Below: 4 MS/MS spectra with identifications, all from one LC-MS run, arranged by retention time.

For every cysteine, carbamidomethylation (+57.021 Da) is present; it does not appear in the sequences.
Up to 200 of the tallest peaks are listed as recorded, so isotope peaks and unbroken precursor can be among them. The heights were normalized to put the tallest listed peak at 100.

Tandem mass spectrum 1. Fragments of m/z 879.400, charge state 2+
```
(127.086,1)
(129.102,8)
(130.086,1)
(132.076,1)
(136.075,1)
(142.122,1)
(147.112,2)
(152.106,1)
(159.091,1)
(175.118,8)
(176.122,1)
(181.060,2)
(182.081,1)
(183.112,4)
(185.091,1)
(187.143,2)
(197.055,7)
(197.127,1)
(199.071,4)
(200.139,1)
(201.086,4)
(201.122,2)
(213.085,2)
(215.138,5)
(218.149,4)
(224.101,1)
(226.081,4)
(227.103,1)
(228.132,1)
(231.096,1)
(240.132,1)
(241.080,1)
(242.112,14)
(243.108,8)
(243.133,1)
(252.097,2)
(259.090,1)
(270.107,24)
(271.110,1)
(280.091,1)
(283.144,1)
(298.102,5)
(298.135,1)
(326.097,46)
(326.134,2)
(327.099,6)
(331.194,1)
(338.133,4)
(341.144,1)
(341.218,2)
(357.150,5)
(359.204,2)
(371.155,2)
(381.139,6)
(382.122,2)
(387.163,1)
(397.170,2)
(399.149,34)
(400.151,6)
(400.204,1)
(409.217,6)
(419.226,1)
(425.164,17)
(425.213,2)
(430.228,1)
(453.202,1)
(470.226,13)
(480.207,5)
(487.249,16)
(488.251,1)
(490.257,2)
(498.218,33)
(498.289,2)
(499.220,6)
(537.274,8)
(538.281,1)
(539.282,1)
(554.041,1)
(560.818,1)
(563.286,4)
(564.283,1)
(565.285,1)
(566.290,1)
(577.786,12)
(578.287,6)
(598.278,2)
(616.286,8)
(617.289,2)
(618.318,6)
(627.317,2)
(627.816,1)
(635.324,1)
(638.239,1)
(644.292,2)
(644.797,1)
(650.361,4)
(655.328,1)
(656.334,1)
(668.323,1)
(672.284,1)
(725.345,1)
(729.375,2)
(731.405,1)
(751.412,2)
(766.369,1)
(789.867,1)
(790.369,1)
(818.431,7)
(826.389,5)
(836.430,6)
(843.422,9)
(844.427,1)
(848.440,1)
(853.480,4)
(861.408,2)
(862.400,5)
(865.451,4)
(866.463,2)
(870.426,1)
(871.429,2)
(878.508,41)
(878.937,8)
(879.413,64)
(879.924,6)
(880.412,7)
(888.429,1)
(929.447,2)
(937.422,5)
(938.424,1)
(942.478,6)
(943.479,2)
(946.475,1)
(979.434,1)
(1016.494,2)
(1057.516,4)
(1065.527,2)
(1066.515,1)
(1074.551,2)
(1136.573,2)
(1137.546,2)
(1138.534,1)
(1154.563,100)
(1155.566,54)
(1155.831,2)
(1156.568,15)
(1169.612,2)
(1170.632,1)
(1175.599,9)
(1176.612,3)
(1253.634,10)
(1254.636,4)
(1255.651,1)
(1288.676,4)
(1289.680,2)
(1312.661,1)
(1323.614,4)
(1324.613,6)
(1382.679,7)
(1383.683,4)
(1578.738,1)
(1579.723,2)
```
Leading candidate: [Acetyl]-M[Oxidation]DAEVPDVNIEGPDAK
Confidence: probable
Backbone bonds with an ion: 12 of 15; Observed mass: 1756.785 Da; Residues the ladder does not order: M1-A3, P13-D14
Fragment ions: {"129.102": "y1-H2O", "130.086": "y1-NH3", "147.112": "y1", "200.139": "y2-H2O", "201.122": "y2-NH3", "218.149": "y2", "241.080": "b2-CH4SO", "270.107": "GPD internal", "271.110": "GPD internal 13C", "341.144": "GPDA internal", "399.149": "EGPD internal", "400.151": "EGPD internal 13C", "430.228": "y4", "470.226": "y5-NH3", "487.249": "y5", "488.251": "y5 13C", "539.282": "PDVNI internal", "577.786": "y11^2", "578.287": "y11^2 13C", "598.278": "y6-H2O", "616.286": "y6", "617.289": "y6 13C", "618.318": "y12-H2O^2", "627.317": "y12^2", "627.816": "y12^2 13C", "668.323": "PDVNIE internal", "729.375": "y7", "826.389": "y8-NH3", "843.422": "y8", "844.427": "y8 13C", "942.478": "y9", "943.479": "y9 13C", "1057.516": "y10", "1137.546": "y11-NH3", "1154.563": "y11", "1155.566": "y11 13C", "1156.568": "y11 13C2", "1253.634": "y12", "1254.636": "y12 13C", "1382.679": "y13", "1383.683": "y13 13C"}

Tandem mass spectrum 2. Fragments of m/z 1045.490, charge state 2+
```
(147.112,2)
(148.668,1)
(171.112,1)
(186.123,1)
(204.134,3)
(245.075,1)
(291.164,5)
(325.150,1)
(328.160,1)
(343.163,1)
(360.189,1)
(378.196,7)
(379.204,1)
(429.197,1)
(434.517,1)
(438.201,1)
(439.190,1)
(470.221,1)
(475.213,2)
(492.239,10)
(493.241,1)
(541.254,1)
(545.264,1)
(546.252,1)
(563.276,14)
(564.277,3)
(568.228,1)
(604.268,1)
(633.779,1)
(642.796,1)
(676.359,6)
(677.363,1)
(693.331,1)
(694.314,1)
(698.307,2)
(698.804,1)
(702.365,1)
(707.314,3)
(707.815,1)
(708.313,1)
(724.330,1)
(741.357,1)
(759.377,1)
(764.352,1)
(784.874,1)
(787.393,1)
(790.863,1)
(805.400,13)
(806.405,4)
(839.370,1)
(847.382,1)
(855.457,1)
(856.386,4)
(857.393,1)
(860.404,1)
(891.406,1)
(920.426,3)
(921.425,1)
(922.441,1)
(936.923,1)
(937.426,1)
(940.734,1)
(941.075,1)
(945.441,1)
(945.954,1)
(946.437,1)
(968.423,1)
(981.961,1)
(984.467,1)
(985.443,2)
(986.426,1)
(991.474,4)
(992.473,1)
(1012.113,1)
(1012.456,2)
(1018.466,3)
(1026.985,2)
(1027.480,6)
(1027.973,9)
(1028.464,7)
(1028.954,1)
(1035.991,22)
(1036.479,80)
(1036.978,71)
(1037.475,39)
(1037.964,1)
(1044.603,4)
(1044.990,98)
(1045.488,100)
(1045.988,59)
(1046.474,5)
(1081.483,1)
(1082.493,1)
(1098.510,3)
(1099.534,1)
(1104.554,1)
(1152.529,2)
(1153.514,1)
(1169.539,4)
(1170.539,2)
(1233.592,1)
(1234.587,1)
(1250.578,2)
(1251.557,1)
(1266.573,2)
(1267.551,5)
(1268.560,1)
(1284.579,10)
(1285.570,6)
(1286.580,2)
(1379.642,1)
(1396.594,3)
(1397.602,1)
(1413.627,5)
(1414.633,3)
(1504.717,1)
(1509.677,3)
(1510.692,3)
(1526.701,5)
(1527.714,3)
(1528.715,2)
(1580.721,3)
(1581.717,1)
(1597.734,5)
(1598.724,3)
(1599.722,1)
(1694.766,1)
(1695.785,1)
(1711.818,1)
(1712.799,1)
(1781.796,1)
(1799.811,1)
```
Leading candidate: QAQQERDELADEIANSSGK selected as M+1
Confidence: probable
Backbone bonds with an ion: 16 of 18; Observed mass: 2088.965 Da (M+1 peak); Residues the ladder does not order: Q1-A2, Q4-E5
Fragment ions: {"147.112": "y1", "186.123": "y2-H2O", "204.134": "y2", "245.075": "DE internal", "291.164": "y3", "328.160": "b3", "360.189": "y4-H2O", "378.196": "y4", "429.197": "DELA internal", "438.201": "b4-H2O", "439.190": "b4-NH3", "475.213": "y5-NH3", "492.239": "y5", "493.241": "y5 13C", "545.264": "y6-H2O", "546.252": "y6-NH3", "563.276": "y6", "564.277": "y6 13C", "568.228": "b5-NH3", "633.779": "b11-H2O^2", "642.796": "b11^2", "676.359": "y7", "677.363": "y7 13C", "698.307": "b12-H2O^2", "698.804": "b12-H2O^2 13C", "707.314": "b12^2", "707.815": "b12^2 13C", "708.313": "b12^2 13C2", "724.330": "b6-NH3", "741.357": "b6", "787.393": "y8-H2O", "790.863": "b14-NH3^2", "805.400": "y8", "806.405": "y8 13C", "839.370": "b7-NH3", "847.382": "b15-H2O^2", "856.386": "b7", "857.393": "b7 13C", "891.406": "b16-NH3^2", "920.426": "y9", "921.425": "y9 13C", "936.923": "y17-NH3^2", "937.426": "y17-NH3^2 13C", "945.441": "y17^2", "991.474": "y10", "992.473": "y10 13C", "1035.991": "p-H2O^2", "1036.479": "p-NH3^2", "1036.978": "p-NH3^2 13C", "1037.475": "p-NH3^2 13C2", "1044.990": "p^2", "1045.488": "p^2 13C", "1045.988": "p^2 13C2", "1081.483": "b9-NH3", "1082.493": "b9-NH3 13C", "1098.510": "b9", "1104.554": "y11", "1152.529": "b10-NH3", "1169.539": "b10", "1170.539": "b10 13C", "1233.592": "y12", "1234.587": "y12 13C", "1266.573": "b11-H2O", "1267.551": "b11-NH3", "1268.560": "b11-NH3 13C", "1284.579": "b11", "1396.594": "b12-NH3", "1397.602": "b12-NH3 13C", "1413.627": "b12", "1414.633": "b12 13C", "1504.717": "y14", "1509.677": "b13-NH3", "1510.692": "b13-NH3 13C", "1526.701": "b13", "1527.714": "b13 13C", "1528.715": "b13 13C2", "1580.721": "b14-NH3", "1581.717": "b14-NH3 13C", "1597.734": "b14", "1598.724": "b14 13C", "1599.722": "b14 13C2", "1694.766": "b15-NH3", "1781.796": "b16-NH3"}

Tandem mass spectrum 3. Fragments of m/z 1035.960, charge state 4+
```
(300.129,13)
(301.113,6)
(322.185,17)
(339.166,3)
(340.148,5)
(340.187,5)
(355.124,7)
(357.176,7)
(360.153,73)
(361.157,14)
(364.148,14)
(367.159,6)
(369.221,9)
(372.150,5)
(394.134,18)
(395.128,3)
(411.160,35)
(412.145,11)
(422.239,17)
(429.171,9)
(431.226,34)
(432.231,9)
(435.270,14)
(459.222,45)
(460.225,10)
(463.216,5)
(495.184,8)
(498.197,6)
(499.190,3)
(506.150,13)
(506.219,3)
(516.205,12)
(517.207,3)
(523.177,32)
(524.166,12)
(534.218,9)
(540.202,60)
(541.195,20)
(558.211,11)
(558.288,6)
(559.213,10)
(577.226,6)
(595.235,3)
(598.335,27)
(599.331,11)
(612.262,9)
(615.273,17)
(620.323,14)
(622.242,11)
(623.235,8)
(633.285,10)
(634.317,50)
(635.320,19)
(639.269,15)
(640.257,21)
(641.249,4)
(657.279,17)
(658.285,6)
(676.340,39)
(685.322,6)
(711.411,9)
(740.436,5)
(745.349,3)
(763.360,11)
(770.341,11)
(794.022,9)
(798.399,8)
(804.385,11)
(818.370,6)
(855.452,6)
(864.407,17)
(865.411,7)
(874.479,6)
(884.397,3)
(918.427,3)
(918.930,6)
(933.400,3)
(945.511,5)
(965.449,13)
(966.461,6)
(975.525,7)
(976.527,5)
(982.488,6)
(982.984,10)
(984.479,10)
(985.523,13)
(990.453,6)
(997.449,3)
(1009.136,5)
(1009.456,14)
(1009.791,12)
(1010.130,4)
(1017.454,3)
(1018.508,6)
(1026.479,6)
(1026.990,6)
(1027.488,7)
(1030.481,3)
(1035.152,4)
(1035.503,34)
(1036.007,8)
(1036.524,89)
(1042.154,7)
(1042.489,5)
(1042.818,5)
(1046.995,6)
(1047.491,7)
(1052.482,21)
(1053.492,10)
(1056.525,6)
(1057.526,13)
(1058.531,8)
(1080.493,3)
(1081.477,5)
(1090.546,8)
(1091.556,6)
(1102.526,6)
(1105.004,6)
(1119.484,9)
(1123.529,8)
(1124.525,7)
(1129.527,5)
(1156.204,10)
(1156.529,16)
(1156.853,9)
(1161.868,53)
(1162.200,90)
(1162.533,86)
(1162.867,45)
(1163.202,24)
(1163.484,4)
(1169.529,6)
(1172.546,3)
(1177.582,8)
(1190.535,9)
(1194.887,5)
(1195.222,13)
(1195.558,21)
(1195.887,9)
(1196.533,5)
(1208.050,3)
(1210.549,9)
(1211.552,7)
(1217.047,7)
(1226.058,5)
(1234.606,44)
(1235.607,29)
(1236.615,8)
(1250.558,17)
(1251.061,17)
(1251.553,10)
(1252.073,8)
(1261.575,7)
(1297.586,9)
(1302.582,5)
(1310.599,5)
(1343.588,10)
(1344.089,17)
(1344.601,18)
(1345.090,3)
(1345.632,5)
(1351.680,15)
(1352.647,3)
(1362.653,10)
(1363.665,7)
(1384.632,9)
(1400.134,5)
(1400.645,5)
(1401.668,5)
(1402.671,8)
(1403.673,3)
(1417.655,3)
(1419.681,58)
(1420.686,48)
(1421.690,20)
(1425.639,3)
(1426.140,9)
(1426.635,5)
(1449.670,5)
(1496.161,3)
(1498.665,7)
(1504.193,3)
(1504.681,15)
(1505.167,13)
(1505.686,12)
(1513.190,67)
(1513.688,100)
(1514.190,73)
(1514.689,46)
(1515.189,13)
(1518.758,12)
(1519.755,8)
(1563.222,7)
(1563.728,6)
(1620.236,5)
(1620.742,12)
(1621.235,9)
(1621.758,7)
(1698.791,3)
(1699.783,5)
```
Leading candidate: EGNQEVPFDVPELWYEDEKHSLNSSSASTTEPDFQK selected as M+1
Confidence: probable
Backbone bonds with an ion: 26 of 35; Observed mass: 4139.811 Da (M+1 peak); Residues the ladder does not order: E1-N3, P11-E12, Y15-D17, S21-L22, P32-D33, F34-K36
Fragment ions: {"300.129": "GNQ internal", "301.113": "b3", "339.166": "QEV-H2O internal", "340.187": "PEL internal", "357.176": "QEV internal", "360.153": "PFD internal", "361.157": "PFD internal 13C", "372.150": "NQE internal", "411.160": "b4-H2O", "412.145": "b4-NH3", "422.239": "y3", "429.171": "b4", "459.222": "VPFD internal", "460.225": "VPFD internal 13C", "540.202": "b5-H2O", "541.195": "b5-NH3", "558.211": "b5", "559.213": "b5 13C", "634.317": "y5", "635.320": "y5 13C", "639.269": "b6-H2O", "640.257": "b6-NH3", "657.279": "b6", "658.285": "b6 13C", "685.322": "PFDVPE internal", "745.349": "y6-H2O", "763.360": "y6", "818.370": "PELWYE internal", "864.407": "y7", "865.411": "y7 13C", "918.427": "y17^2", "918.930": "y17^2 13C", "965.449": "y8", "966.461": "y8 13C", "982.488": "y18^2", "982.984": "y18^2 13C", "1009.136": "y26^3", "1042.154": "y27^3", "1042.489": "y27^3 13C", "1042.818": "y27^3 13C2", "1046.995": "y19^2", "1047.491": "y19^2 13C", "1052.482": "y9", "1053.492": "y9 13C", "1080.493": "y28^3", "1123.529": "y10", "1124.525": "y10 13C", "1129.527": "y29^3", "1161.868": "y30^3", "1162.200": "y30^3 13C", "1162.533": "y30^3 13C2", "1162.867": "y30^3 13C3", "1169.529": "b31^3", "1194.887": "y31^3", "1195.222": "y31^3 13C", "1195.558": "y31^3 13C2", "1195.887": "y31^3 13C3", "1210.549": "y11", "1211.552": "y11 13C", "1250.558": "y22^2", "1251.061": "y22^2 13C", "1251.553": "y22^2 13C2", "1297.586": "y12", "1343.588": "y23^2", "1344.089": "y23^2 13C", "1344.601": "y23^2 13C2", "1384.632": "y13", "1400.134": "y24^2", "1400.645": "y24^2 13C", "1498.665": "y14", "1504.193": "y26-H2O^2", "1504.681": "y26-NH3^2", "1513.190": "y26^2", "1513.688": "y26^2 13C", "1514.190": "y26^2 13C2", "1514.689": "y26^2 13C3", "1620.236": "y28^2", "1620.742": "y28^2 13C", "1621.235": "y28^2 13C2", "1698.791": "y16", "1699.783": "y16 13C"}

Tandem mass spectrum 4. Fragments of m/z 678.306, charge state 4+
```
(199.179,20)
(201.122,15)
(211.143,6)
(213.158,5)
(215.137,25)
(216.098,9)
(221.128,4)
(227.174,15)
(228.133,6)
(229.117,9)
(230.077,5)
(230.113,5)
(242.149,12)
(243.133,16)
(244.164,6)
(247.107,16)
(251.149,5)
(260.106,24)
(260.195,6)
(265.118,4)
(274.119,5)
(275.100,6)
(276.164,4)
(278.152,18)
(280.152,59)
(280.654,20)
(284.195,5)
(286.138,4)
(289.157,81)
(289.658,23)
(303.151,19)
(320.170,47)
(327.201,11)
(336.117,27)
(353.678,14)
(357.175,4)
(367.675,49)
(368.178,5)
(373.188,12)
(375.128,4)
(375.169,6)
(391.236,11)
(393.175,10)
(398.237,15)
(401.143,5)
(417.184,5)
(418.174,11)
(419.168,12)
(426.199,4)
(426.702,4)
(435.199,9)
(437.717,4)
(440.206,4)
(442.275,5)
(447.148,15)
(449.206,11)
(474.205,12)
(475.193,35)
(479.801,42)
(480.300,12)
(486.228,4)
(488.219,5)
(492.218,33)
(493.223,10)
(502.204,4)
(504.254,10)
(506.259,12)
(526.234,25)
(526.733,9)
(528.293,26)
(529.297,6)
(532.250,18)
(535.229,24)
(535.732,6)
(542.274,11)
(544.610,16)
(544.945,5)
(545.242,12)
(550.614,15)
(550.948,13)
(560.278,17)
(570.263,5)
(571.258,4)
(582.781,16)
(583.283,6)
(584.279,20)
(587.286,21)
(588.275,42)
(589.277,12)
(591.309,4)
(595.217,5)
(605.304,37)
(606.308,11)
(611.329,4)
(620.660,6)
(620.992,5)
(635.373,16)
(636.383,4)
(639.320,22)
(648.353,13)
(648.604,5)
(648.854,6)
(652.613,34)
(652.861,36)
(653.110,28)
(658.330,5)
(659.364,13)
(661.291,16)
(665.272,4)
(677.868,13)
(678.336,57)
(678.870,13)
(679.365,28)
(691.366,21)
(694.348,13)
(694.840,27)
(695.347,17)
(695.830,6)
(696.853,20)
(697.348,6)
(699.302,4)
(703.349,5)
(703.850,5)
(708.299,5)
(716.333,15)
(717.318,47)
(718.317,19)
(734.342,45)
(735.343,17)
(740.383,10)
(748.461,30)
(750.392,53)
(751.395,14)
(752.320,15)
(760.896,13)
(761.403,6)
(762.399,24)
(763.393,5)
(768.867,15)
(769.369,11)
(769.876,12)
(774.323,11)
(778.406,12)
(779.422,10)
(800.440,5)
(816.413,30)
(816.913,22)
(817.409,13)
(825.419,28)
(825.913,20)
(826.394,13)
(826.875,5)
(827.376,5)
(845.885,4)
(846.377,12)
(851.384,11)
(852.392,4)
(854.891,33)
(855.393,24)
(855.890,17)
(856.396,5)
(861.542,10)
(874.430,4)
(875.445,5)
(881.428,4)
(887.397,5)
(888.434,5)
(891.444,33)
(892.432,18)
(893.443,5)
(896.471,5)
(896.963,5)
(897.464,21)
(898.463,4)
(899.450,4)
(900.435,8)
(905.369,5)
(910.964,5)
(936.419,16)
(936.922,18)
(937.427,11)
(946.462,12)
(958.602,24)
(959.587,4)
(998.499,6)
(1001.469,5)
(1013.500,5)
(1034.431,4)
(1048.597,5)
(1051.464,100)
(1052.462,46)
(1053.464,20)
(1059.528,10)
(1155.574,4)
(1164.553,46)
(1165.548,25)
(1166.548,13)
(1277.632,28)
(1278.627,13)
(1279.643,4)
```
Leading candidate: [Acetyl]-M[Oxidation]VHNGIEYGDMQLICEAYHLMK
Confidence: confident
Backbone bonds with an ion: 14 of 21; Observed mass: 2709.195 Da; Residues the ladder does not order: M1-E7, M21-K22
Fragment ions: {"278.152": "y2", "336.117": "YGD internal", "373.188": "y6-NH3^2", "391.236": "y3", "437.717": "y7-NH3^2", "488.219": "DMQL internal", "526.234": "y8^2", "526.733": "y8^2 13C", "528.293": "y4", "529.297": "y4 13C", "570.263": "y14^3", "582.781": "y9^2", "583.283": "y9^2 13C", "639.320": "y10^2", "691.366": "y5", "694.348": "y11-H2O^2", "694.840": "y11-NH3^2", "695.347": "y11-NH3^2 13C", "703.349": "y11^2", "703.850": "y11^2 13C", "708.299": "b12-H2O^2", "762.399": "y6", "768.867": "y12^2", "769.369": "y12^2 13C", "769.876": "y12^2 13C2", "826.394": "y13^2", "845.885": "y14-H2O^2", "846.377": "y14-NH3^2", "854.891": "y14^2", "855.393": "y14^2 13C", "855.890": "y14^2 13C2", "856.396": "y14^2 13C3", "891.444": "y7", "936.419": "y15^2", "936.922": "y15^2 13C", "937.427": "y15^2 13C2", "1034.431": "y8-NH3", "1051.464": "y8", "1052.462": "y8 13C", "1053.464": "y8 13C2", "1164.553": "y9", "1165.548": "y9 13C", "1166.548": "y9 13C2", "1277.632": "y10", "1278.627": "y10 13C"}

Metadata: Sample species: Homo sapiens. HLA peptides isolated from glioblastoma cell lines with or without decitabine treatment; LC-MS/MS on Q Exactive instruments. MS2 fragmentation method: HCD.